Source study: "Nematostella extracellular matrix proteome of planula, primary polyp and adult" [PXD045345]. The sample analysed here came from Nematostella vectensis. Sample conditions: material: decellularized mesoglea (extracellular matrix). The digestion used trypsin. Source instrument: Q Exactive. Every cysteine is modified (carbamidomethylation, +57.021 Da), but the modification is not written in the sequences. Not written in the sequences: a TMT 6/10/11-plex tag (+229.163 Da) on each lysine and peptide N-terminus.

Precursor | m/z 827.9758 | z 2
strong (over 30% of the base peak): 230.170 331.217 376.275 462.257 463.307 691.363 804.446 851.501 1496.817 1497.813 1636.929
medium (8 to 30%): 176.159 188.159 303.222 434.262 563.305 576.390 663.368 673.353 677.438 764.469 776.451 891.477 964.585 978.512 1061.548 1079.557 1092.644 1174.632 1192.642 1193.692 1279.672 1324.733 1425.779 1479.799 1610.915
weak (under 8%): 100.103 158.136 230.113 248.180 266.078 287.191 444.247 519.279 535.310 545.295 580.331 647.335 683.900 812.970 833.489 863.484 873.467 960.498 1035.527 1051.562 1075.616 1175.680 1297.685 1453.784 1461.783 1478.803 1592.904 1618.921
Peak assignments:
230.113: int TQ
230.170: tag ion
303.222: a1
331.217: b1
376.275: y1
434.262: a2
444.247: b2-H2O
462.257: b2
463.307: y2
535.310: a3
545.295: b3-H2O
563.305: b3
576.390: y3
663.368: a4
673.353: b4-H2O
677.438: y4
691.363: b4
764.469: y5
776.451: a5
804.446: b5
833.489: y6-H2O
851.501: y6
863.484: a6
873.467: b6-H2O
891.477: b6
960.498: b7-H2O
964.585: y7
978.512: b7
1051.562: a8
1061.548: b8-H2O
1075.616: y8-NH3
1079.557: b8
1092.644: y8
1174.632: b9-H2O
1175.680: y9-H2O
1192.642: b9
1193.692: y9
1279.672: b10
1324.733: y10
Possible peptides:
1. TMTQLSSTLSK	0.99
PTMs: only the fixed ones
Molecular formula: C65[13C]8H129N15[15N]2O23S
Precursor error: -0.4 ppm
Intensity explained: 69%
Backbone bonds with an ion: 10 of 10
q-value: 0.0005
Protein match: EF-hand domain-containing protein (NEMVEDRAFT_v1g160849, A7RN85)
Residues whose order the peaks leave open: none